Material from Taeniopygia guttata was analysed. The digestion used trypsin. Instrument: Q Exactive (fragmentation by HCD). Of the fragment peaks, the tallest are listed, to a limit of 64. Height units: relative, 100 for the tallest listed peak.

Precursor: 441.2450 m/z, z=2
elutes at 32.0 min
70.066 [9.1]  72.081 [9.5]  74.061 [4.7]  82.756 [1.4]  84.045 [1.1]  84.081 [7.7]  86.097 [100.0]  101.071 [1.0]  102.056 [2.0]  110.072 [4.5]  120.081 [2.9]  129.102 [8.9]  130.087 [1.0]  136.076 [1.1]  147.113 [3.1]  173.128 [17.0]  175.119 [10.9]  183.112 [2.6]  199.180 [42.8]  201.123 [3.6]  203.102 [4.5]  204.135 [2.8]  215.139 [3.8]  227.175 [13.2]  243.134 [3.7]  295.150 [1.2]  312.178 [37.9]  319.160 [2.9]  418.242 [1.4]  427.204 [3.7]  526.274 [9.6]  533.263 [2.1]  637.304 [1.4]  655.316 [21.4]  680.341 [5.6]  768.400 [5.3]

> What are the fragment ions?
72.081 (immonium V), 84.045 (immonium E-H2O), 86.097 (immonium L/I), 102.056 (immonium E), 110.072 (immonium H), 175.119 (y1), 199.180 (a2), 215.139 (internal LE-CO), 227.175 (b2), 243.134 (internal LE), 295.150 (y2-NH3), 312.178 (y2), 427.204 (y3), 526.274 (y4), 637.304 (y5-H2O), 655.316 (y5), 768.400 (y6)

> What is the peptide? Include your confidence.
LLEVDHR (confidence 99%)

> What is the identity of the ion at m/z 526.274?
You are looking at y4 at m/z 526.274, which corresponds to the last 4 residues (VDHR), charge 1+.

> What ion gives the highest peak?
Ion: immonium L/I. m/z: 86.097. Corresponds to the immonium ion of leucine or isoleucine.

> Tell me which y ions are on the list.
y1, y2, y3, y4, y5 and y6.

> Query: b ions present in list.
b2.